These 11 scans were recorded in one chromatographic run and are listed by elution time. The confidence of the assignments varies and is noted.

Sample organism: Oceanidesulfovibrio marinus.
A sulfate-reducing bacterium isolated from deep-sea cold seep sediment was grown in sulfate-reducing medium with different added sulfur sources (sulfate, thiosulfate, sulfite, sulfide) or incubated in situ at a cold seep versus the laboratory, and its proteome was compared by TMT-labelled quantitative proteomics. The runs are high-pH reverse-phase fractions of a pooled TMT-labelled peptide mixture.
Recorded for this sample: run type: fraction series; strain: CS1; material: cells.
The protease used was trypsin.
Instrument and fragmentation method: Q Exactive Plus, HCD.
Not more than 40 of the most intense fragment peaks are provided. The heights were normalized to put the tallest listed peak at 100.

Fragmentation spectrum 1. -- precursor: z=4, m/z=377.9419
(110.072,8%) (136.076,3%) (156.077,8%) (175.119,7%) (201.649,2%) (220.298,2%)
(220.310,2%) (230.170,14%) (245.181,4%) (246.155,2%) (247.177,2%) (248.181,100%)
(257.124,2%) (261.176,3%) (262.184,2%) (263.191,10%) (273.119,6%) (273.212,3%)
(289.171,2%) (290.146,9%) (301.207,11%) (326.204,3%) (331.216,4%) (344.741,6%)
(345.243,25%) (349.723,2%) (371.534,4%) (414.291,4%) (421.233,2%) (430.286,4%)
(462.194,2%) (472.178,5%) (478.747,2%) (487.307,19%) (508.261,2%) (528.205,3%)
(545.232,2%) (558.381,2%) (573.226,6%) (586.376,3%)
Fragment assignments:
* 156.077 = y1+
* 257.124 = y2+
* 301.207 = b1+
* 414.291 = b2+
* 273.212 = a1+
* 110.072 = Imm-H
* 136.076 = Imm-Y
* 230.170 = cleaved tag
Peptide call: (tmt)-ALNEGHTHYTH
Chance of being right: 45%

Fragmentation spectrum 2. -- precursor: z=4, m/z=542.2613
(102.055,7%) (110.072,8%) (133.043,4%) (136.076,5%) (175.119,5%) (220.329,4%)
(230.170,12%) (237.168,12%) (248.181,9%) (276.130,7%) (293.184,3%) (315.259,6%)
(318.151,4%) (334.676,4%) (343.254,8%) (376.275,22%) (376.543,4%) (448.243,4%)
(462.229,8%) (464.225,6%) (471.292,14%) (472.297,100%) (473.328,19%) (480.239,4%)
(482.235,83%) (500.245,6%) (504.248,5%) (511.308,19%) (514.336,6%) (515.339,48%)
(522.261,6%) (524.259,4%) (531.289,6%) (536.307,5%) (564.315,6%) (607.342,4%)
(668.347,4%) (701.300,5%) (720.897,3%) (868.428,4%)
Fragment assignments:
* 376.275 = y1+
* 473.328 = y2+
* 237.168 = y2++
* 448.243 = b2+
* 701.300 = b11++
* 102.055 = Imm-E
* 110.072 = Imm-H
* 136.076 = Imm-Y
* 230.170 = cleaved tag
Peptide call: (tmt)-SMQSENEGHDGYEPK(tmt)
Chance of being right: 55%

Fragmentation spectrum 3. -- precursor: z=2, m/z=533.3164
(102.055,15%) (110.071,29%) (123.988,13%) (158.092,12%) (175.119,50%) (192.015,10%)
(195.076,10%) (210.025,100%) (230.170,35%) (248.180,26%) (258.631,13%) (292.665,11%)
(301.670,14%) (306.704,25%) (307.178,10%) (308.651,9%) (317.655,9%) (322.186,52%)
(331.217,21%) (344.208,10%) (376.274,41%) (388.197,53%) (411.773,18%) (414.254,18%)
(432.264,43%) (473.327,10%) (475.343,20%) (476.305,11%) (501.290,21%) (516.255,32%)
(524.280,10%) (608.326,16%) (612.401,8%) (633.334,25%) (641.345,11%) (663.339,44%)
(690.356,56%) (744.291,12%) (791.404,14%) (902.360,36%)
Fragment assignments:
* 376.274 = y1+
* 475.343 = y2+
* 612.401 = y3+
* 411.773 = y5++
* 690.356 = b7+
* 110.071 = Imm-H
* 230.170 = cleaved tag
Peptide call: DGAPLHVK(tmt)
Chance of being right: 98%
Modified residues: a TMT 6/10/11-plex tag on K8
Theoretical neutral mass: 1064.6181 Da

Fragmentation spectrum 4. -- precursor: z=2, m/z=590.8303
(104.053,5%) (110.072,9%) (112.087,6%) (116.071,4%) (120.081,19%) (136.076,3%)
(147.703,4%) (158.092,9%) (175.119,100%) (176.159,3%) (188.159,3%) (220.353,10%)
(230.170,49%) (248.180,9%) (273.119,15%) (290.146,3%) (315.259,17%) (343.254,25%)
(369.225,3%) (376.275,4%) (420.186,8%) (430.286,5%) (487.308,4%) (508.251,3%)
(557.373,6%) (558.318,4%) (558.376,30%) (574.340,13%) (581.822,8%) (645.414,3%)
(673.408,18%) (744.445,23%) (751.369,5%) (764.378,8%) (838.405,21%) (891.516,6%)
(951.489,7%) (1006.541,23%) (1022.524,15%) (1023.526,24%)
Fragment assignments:
* 175.119 = y1+
* 290.146 = y2+
* 508.251 = y4+
* 751.369 = y7+
* 838.405 = y8+
* 343.254 = b1+
* 430.286 = b2+
* 487.308 = b3+
* 574.340 = b4+
* 673.408 = b5+
* 744.445 = b6+
* 891.516 = b7+
* 1006.541 = b8+
* 158.092 = y1-NH3+
* 273.119 = y2-NH3+
* 420.186 = y3-NH3+
* 315.259 = a1+
* 645.414 = a5+
* 581.822 = precursor-H2O++
* 112.087 = Imm-R-NH3
* 120.081 = Imm-F
* 230.170 = cleaved tag
Peptide call: (tmt)-ISGSVAFDR
Chance of being right: 99%
Modified residues: a TMT 6/10/11-plex tag on the N-terminus
Theoretical neutral mass: 1179.6451 Da

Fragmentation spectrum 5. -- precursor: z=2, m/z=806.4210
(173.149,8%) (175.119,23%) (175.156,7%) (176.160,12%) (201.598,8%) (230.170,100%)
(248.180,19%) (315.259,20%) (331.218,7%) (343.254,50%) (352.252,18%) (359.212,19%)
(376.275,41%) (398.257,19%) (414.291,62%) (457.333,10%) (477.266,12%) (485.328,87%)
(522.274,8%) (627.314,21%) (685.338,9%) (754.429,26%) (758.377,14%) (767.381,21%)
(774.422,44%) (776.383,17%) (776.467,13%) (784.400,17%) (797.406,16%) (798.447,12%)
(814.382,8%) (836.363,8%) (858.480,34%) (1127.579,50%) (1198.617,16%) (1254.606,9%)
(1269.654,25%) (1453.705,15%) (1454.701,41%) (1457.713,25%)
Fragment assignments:
* 376.275 = y1+
* 776.467 = y5+
* 627.314 = y8++
* 359.212 = b1+
* 522.274 = b2+
* 685.338 = b3+
* 836.363 = b4+
* 331.218 = a1+
* 797.406 = precursor-H2O++
* 230.170 = cleaved tag
Peptide call: (tmt)-EYYEGLTEK(tmt), carrying a sodium ion in place of a proton (+21.982 Da) at an undetermined site
Chance of being right: 40%

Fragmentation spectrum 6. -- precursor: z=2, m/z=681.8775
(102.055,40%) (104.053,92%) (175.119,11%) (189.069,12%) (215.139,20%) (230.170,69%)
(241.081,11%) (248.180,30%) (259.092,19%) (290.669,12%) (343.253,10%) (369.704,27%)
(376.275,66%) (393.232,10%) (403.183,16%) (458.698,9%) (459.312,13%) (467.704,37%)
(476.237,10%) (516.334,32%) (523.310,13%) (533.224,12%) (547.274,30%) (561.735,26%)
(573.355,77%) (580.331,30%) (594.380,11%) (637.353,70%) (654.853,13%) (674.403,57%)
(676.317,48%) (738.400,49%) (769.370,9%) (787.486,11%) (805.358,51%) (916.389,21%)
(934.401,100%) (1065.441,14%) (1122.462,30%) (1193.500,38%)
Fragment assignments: no ion series assigned
Peptide call: no reliable match

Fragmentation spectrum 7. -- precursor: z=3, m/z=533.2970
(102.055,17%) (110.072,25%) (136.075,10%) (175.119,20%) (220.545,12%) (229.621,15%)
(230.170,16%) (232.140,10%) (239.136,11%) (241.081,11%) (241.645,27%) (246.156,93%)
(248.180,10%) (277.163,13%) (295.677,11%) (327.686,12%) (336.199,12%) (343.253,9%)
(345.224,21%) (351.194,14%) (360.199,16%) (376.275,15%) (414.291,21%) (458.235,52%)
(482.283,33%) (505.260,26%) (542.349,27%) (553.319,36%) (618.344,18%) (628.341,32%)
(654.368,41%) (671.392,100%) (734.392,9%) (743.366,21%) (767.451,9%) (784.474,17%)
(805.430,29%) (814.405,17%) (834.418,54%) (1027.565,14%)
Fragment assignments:
* 175.119 = y1+
* 246.156 = y2+
* 458.235 = y4+
* 229.621 = y4++
* 628.341 = y6+
* 743.366 = y7+
* 814.405 = y8+
* 343.253 = b1+
* 414.291 = b2+
* 542.349 = b3+
* 671.392 = b4+
* 784.474 = b5+
* 1027.565 = b8+
* 654.368 = b4-NH3+
* 767.451 = b5-NH3+
* 102.055 = Imm-E
* 230.170 = cleaved tag
Peptide call: (tmt)-LAQELADGIPDAR
Chance of being right: 99%
Modified residues: a TMT 6/10/11-plex tag on the N-terminus
Theoretical neutral mass: 1596.8674 Da

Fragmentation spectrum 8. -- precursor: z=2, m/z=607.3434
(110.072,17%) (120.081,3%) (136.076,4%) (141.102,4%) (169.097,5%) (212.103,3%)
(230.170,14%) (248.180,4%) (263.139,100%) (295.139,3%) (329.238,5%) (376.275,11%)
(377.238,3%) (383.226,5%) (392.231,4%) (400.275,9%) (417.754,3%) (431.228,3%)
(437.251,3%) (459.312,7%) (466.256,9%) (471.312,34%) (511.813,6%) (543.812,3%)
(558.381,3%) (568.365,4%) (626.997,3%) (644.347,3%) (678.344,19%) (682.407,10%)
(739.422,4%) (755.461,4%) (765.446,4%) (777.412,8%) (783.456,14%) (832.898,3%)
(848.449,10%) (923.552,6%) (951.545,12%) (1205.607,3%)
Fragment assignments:
* 263.139 = y2+
* 431.228 = y4+
* 329.238 = b1+
* 400.275 = b2+
* 471.312 = b3+
* 568.365 = b4+
* 682.407 = b5+
* 783.456 = b6+
* 951.545 = b8+
* 765.446 = b6-H2O+
* 755.461 = a6+
* 923.552 = a8+
* 141.102 = int(AP-CO)
* 169.097 = int(AP)
* 212.103 = int(PN)
* 120.081 = Imm-F
* 230.170 = cleaved tag
Peptide call: (tmt)-VAAPNTPAPF
Chance of being right: 99%
Modified residues: a TMT 6/10/11-plex tag on the N-terminus
Theoretical neutral mass: 1212.6706 Da

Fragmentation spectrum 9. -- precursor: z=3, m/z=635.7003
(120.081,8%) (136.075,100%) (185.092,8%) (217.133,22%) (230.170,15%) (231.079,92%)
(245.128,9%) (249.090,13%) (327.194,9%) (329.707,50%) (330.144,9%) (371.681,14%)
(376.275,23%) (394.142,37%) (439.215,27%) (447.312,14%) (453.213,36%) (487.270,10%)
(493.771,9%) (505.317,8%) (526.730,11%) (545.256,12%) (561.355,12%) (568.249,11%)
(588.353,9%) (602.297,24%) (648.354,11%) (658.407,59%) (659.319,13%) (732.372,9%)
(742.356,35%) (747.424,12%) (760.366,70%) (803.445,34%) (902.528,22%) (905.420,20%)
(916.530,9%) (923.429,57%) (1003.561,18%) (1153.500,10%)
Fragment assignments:
* 376.275 = y1+
* 447.312 = y2+
* 561.355 = y3+
* 658.407 = y4+
* 329.707 = y4++
* 902.528 = y6+
* 588.353 = b4+
* 803.445 = b6+
* 916.530 = b7+
* 1003.561 = b8+
* 120.081 = Imm-F
* 230.170 = cleaved tag
Peptide call: (tmt)-LSASTNISPFPNAK(tmt)
Chance of being right: 99%
Modified residues: a TMT 6/10/11-plex tag on the N-terminus and a TMT 6/10/11-plex tag on K14
Theoretical neutral mass: 1904.0773 Da

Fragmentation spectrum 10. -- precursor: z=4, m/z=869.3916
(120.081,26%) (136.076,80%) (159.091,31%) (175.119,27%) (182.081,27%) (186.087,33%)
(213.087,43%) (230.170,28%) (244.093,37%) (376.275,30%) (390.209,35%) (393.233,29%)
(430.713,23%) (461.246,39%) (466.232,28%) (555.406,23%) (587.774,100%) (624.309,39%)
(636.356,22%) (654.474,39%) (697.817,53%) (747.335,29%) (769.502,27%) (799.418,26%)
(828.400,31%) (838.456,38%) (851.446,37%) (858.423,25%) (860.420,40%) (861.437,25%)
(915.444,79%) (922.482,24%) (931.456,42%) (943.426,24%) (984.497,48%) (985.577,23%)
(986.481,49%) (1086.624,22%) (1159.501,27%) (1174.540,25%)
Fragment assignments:
* 175.119 = y1+
* 390.209 = y3+
* 461.246 = y4+
* 624.309 = y5+
* 828.400 = y7+
* 943.426 = y8+
* 1159.501 = y10+
* 799.418 = b5+
* 984.497 = b7+
* 120.081 = Imm-F
* 136.076 = Imm-Y
* 159.091 = Imm-W
* 230.170 = cleaved tag
Peptide call: (tmt)-TFGYTANPDLYDNGWDQQSEDGFYASQR
Chance of being right: 90%
Modified residues: a TMT 6/10/11-plex tag on the N-terminus
Theoretical neutral mass: 3473.5275 Da

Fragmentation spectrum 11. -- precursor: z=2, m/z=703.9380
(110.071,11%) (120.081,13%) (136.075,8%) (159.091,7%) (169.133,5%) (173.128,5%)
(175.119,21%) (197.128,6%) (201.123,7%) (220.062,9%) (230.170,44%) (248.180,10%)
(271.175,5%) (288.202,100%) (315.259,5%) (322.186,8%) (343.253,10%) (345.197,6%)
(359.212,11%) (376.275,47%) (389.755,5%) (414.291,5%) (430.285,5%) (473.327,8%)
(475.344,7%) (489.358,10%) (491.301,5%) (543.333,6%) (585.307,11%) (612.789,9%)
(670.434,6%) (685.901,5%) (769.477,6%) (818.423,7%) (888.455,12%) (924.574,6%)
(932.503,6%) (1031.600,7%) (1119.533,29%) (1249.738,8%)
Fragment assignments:
* 376.275 = y1+
* 491.301 = y2+
* 343.253 = b1+
* 414.291 = b2+
* 543.333 = b3+
* 1031.600 = b7+
* 315.259 = a1+
* 120.081 = Imm-F
* 230.170 = cleaved tag
Peptide call: (tmt)-LAEFLLDK(tmt)
Chance of being right: 98%
Modified residues: a TMT 6/10/11-plex tag on the N-terminus and a TMT 6/10/11-plex tag on K8
Theoretical neutral mass: 1405.8586 Da